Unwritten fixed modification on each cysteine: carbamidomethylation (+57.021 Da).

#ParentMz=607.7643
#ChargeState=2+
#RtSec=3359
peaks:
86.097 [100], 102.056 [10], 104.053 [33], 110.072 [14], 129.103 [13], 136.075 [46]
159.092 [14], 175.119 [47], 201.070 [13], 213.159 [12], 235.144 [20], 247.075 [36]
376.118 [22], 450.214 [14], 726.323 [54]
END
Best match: MDEIFEGSMR (prob. 0.99)
Modified residues: none | Molecular formula: C50H79N13O18S2 | Matched intensity: 70% | Backbone bonds with an ion: 5 of 9 | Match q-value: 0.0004 | Order not fixed by the main ion series: M1-D2, F5-E6, G7-M9
Labelled peaks: 86.097 (Imm-L/I) | 726.323 (y6) | 175.119 (y1) | 247.075 (b2) | 104.053 (Imm-M) | 376.118 (b3) | 450.214 (y4) | 102.056 (Imm-E)

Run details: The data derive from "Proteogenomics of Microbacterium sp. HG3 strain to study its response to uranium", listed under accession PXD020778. Sampled organism(s): Microbacterium sp. Sample details: strain: HG3. The protease here was trypsin. MS instrument: Q Exactive HF.